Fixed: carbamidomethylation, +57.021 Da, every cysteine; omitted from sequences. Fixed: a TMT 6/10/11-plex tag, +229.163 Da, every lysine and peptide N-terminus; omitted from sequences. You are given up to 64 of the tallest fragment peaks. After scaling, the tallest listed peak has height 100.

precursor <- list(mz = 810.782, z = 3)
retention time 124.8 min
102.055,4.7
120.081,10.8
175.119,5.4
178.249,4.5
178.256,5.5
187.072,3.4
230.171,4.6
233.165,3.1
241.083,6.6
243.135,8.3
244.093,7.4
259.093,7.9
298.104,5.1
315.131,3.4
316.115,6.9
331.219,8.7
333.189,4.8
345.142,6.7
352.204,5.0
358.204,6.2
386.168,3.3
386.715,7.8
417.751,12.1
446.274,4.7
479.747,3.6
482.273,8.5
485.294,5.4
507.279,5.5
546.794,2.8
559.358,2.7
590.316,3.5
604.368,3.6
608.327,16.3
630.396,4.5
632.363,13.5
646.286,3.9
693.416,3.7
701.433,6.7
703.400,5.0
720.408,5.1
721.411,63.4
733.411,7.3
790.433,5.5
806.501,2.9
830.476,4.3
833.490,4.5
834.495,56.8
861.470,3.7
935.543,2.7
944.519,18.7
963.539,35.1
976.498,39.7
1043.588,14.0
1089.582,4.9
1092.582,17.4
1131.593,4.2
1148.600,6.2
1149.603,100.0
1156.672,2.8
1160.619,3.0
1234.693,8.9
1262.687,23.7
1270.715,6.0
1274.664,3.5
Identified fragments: 175.119 is y1 +R; 333.189 is y3 +SA; 446.274 is y4 +L; 559.358 is y5 +L; 630.396 is y6 +A; 701.433 is y7 +A; 830.476 is y8 +E; 944.519 is y9 +N; 1043.588 is y10 +V; 1156.672 is y11 +L; 1270.715 is y12 +N; 331.219 is b1 +T; 485.294 is b3 +PG; 632.363 is b4 +F; 733.411 is b5 +T; 790.433 is b6 +G; 861.470 is b7 +A; 976.498 is b8 +D; 1089.582 is b9 +L; 1160.619 is b10 +A; 1274.664 is b11 +N; 604.368 is a4; 244.093 is int GAD; 315.131 is int NEA; 345.142 is int TGAD; 386.168 is int NEAA; 102.055 is imm(E); 120.081 is imm(F); 230.171 is intact tag
Peptide call: TPGFTGADLANLVNEAALLSAR
P(correct): 0.99
Close rivals: none in contention
Calculated monoisotopic mass: 2429.3117 Da
Explained intensity: 32%
Bonds covered: 19 of 21
From protein: ATP-dependent zinc metalloprotease FtsH (ftsH, B8FZD0)
Location: 358-379
Taxon: Desulfitobacterium hafniense
Observed mass: 2429.324 Da
Residues the ladder does not order: P2-G3, S20-A21

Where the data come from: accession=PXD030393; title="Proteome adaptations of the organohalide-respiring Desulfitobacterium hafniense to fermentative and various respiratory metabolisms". The sample is from Desulfitobacterium hafniense DCB-2. Experimental condition: strain: DCB-2; material: cells; extract: OFF-Gel peptide fraction; fraction: 02. The protein sample was treated with trypsin for digestion. The mass spectrometer used was Orbitrap Fusion Lumos, with HCD as the fragmentation method.